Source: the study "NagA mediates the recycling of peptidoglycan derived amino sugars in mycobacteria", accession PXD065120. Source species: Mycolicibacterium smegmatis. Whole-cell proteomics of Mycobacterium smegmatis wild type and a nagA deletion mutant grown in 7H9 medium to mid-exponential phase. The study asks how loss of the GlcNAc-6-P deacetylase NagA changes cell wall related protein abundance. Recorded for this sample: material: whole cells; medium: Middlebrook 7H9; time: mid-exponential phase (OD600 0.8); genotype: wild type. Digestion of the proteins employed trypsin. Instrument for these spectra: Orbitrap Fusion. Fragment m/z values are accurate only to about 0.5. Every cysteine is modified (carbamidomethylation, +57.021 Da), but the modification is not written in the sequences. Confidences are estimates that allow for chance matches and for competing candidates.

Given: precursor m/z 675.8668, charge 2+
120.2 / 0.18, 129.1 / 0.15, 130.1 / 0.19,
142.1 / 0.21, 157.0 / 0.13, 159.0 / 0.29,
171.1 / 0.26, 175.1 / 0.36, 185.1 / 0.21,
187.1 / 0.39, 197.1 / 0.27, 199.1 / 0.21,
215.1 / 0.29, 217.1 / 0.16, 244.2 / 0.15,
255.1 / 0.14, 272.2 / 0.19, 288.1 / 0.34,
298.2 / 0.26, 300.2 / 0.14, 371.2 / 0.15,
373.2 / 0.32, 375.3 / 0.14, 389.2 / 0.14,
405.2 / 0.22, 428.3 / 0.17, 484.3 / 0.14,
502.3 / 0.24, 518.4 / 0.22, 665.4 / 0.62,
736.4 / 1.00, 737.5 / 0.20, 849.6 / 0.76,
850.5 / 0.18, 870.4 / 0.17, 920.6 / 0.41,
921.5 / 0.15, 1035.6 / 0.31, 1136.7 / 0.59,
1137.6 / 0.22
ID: LTTDALAFLTER - 0.99
Elemental formula: C60H99N15O20
Intensity explained: 68%
Source protein: F420H(2)-dependent biliverdin reductase (MSMEI_3790, I7FNG8)
Protein positions: 12-23
Taxon: Mycolicibacterium smegmatis
Measured neutral mass: 1349.719 Da
Order not shown by the fragments: L1-T2, T10-E11
Fragment matches: y1 +R at 175.1; y3 +TE at 405.2; y4 +L at 518.4; y5 +F at 665.4; y6 +A at 736.4; y7 +L at 849.6; y8 +A at 920.6; y9 +D at 1035.6; y10 +T at 1136.7; b2 +LT at 215.1; b5 +TDA at 502.3; b2-H2O at 197.1; b3-H2O at 298.2; b5-H2O at 484.3; a2 at 187.1; a3 at 288.1; imm(F) at 120.2; y6 iso1 at 737.5; y7 iso1 at 850.5; y8 iso1 at 921.5; y10 iso1 at 1137.6